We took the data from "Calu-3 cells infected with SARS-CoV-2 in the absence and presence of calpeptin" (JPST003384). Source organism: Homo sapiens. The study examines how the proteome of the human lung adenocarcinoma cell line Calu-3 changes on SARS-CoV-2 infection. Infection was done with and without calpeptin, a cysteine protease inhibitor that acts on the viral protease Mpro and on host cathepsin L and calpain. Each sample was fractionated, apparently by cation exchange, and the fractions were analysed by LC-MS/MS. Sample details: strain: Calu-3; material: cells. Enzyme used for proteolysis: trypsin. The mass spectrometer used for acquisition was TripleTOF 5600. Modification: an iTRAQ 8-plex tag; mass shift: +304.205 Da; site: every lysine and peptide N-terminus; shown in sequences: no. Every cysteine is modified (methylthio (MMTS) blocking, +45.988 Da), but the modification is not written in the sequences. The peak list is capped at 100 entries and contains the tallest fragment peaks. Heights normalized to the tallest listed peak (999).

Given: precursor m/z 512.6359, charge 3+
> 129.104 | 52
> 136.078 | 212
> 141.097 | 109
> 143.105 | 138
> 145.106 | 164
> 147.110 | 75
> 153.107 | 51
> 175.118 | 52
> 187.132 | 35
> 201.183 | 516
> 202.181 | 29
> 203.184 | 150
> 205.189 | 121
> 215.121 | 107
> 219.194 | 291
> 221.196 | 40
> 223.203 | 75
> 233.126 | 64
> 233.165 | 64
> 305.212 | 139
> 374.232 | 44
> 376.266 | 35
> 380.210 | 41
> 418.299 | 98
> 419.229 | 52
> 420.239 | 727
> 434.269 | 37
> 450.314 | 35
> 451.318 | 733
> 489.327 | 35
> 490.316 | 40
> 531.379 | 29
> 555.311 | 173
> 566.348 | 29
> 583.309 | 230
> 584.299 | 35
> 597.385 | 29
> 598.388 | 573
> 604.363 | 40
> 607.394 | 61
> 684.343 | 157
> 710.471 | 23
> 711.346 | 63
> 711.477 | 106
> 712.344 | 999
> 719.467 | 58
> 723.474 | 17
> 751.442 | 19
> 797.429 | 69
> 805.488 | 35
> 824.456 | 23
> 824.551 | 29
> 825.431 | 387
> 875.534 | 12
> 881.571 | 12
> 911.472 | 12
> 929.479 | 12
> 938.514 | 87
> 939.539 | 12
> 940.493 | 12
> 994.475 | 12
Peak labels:
| m/z | ion |
|---|---|
| 136.078 | imm. Y |
| 305.212 | intact tag |
| 420.239 | b1 |
| 451.318 | y1 |
| 555.311 | a2 |
| 583.309 | b2 |
| 598.388 | y2 |
| 684.343 | a3 |
| 711.477 | y3 |
| 712.344 | b3 |
| 824.551 | y4 |
| 825.431 | b4 |
| 938.514 | b5 |
Suggested sequence: DYEILFK, probability 99%
Mods: only the fixed ones
Monoisotopic mass: 1534.8857 Da
Precursor mass error: +0.1 ppm
Bond coverage: 6 of 6
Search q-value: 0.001
Protein match: Gamma-glutamyl hydrolase (GGH, Q92820)
Protein positions: 82-88